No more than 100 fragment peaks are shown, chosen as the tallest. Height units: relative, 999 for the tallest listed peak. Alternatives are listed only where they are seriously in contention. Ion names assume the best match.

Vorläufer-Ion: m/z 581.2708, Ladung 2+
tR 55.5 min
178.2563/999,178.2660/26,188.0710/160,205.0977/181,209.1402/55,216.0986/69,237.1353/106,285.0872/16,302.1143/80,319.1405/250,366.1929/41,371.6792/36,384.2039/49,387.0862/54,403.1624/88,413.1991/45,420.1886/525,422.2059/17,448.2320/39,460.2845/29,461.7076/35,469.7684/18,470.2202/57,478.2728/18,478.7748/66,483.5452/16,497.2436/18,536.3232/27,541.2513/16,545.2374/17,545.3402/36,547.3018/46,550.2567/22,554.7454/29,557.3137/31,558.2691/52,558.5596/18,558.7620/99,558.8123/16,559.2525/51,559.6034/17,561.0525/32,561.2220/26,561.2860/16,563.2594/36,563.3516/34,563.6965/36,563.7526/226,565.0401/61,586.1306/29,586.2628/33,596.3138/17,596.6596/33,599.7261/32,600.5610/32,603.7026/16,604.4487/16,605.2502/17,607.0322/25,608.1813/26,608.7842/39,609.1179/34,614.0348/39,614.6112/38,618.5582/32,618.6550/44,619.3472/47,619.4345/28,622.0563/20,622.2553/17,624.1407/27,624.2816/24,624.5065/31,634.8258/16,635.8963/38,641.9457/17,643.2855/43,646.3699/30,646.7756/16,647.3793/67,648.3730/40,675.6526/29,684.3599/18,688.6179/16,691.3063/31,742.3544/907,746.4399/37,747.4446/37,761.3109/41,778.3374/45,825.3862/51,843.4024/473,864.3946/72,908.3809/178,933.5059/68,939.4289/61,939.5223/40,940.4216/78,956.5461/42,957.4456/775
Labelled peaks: 205.10 = y1, 209.14 = a2, 216.10 = int(TN), 237.14 = b2, 302.11 = y2-NH3, 319.14 = y2, 366.19 = b3-H2O, 371.68 = b7++, 384.20 = b3, 403.16 = y3-NH3, 413.20 = b8-H2O++, 420.19 = y3, 422.21 = b8++, 470.22 = b9-H2O++, 558.27 = y5-H2O, 559.25 = y5-NH3, 586.26 = b5, 643.29 = b6, 691.31 = y6, 742.35 = b7, 761.31 = y7-NH3, 778.34 = y7, 825.39 = b8-H2O, 843.40 = b8, 908.38 = y8-NH3, 939.43 = b9-H2O, 940.42 = b9-NH3, 957.45 = b9
Candidate sequences:
1. HVFSDGVTNW (prob. 0.99)
PTMs: none | Formula: C53H72N14O16 | Monoisotopic mass: 1160.5251 Da | Share of listed intensity explained: 55% | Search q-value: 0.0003 | Organism: Homo sapiens | Observed mass: 1160.527 Da

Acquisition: Biological source: Homo sapiens. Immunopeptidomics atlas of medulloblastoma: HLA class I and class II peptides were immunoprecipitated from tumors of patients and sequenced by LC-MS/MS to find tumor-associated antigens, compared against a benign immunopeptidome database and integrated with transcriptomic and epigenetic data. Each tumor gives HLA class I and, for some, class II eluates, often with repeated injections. Enzyme field: none; sample not digested. Spectra from Orbitrap Fusion Lumos, fragmentation method CID.